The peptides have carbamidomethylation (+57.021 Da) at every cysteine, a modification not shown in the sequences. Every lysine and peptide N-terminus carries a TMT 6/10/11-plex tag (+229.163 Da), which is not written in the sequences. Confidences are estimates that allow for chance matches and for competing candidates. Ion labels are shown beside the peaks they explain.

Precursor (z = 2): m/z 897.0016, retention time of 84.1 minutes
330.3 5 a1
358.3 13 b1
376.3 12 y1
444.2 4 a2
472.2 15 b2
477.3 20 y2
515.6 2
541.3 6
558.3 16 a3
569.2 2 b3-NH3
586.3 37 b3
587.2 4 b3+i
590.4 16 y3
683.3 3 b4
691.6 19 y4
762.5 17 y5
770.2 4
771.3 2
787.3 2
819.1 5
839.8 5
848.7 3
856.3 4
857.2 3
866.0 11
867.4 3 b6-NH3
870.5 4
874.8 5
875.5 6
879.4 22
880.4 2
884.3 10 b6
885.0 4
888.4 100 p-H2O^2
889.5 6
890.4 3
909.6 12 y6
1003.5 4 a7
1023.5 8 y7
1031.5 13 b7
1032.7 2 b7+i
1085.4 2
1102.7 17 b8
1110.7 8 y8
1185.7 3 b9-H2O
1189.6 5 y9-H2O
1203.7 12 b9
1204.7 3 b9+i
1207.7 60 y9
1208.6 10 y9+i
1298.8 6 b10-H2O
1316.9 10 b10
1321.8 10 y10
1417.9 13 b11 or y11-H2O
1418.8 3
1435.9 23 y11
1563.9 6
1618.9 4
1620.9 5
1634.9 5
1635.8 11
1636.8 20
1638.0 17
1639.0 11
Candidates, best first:
1. QNNPSNFATLTK, 99%
Modifications: only the fixed ones
Chemical formula: C73[13C]8H131N19[15N]2O24
Theoretical neutral mass: 1791.9885 Da
Matched intensity: 74%
Bond coverage: 11 of 11
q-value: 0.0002
Source protein: Uncharacterized protein (PAPYR_1825, A0ABQ8URD0)
Residues: 60-71
Precursor neutral mass: 1791.989 Da
Order taken from the database: none

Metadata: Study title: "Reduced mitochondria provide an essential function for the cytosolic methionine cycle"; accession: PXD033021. Material from Paratrimastix pyriformis was analysed. Conditions of this sample: material: cells; tmt channels: differential centrifugation subcellular fractions (LOPIT). The protease here was trypsin. The instrument in this experiment was Orbitrap Fusion; ions were fragmented by CID. Expect fragment mass errors of up to 0.5 m/z.